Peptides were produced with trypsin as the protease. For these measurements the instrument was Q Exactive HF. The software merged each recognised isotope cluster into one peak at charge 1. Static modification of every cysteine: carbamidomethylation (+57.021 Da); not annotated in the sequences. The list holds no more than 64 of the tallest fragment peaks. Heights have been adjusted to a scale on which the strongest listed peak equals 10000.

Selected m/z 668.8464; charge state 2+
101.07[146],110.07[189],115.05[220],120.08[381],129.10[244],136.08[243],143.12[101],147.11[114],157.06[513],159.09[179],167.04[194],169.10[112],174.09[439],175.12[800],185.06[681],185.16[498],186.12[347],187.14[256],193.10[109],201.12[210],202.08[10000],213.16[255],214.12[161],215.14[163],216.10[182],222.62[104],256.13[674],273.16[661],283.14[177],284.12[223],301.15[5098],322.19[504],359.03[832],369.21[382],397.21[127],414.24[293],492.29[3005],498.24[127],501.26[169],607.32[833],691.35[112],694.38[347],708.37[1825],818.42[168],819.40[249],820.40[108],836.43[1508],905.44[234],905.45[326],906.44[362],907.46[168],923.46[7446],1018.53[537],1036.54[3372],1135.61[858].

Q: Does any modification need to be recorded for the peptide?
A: No, there is none to report.

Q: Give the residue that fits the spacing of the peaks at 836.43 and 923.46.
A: With a residue mass of 87.03, serine (S) matches the gap of 87.03.

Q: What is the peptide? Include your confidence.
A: SNVLSQTDGLFR, probability 99%

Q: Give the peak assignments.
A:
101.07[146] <Imm-Q>,110.07[189] <?>,115.05[220] <?>,120.08[381] <Imm-F>,129.10[244] <?>,136.08[243] <?>,143.12[101] <?>,147.11[114] <?>,157.06[513] <?>,159.09[179] <?>,167.04[194] <?>,169.10[112] <?>,174.09[439] <a2>,175.12[800] <y1>,185.06[681] <b2-NH3>,185.16[498] <int. VL-CO>,186.12[347] <int. NV-CO>,187.14[256] <?>,193.10[109] <?>,201.12[210] <int. LS>,202.08[10000] <b2>,213.16[255] <int. VL>,214.12[161] <int. NV>,215.14[163] <?>,216.10[182] <int. SQ>,222.62[104] <?>,256.13[674] <?>,273.16[661] <a3>,283.14[177] <b3-H2O>,284.12[223] <b3-NH3>,301.15[5098] <b3>,322.19[504] <y2>,359.03[832] <?>,369.21[382] <?>,397.21[127] <b4-NH3>,414.24[293] <b4>,492.29[3005] <y4>,498.24[127] <?>,501.26[169] <b5>,607.32[833] <y5>,691.35[112] <?>,694.38[347] <?>,708.37[1825] <y6>,818.42[168] <y7-H2O>,819.40[249] <y7-NH3>,820.40[108] <?>,836.43[1508] <y7>,905.44[234] <?>,905.45[326] <y8-H2O>,906.44[362] <y8-NH3>,907.46[168] <?>,923.46[7446] <y8>,1018.53[537] <y9-H2O>,1036.54[3372] <y9>,1135.61[858] <y10>.

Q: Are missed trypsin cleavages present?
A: It has none.

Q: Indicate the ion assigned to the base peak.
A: The annotation at m/z 202.08 is b2, which stands for the first 2 residues (SN), charge 1+.

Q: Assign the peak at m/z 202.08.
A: At m/z 202.08 the ion is b2, which denotes the first 2 residues (SN), charge 1+.

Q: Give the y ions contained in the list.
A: y1, y2, y4, y5, y6, y7, y8, y9 and y10.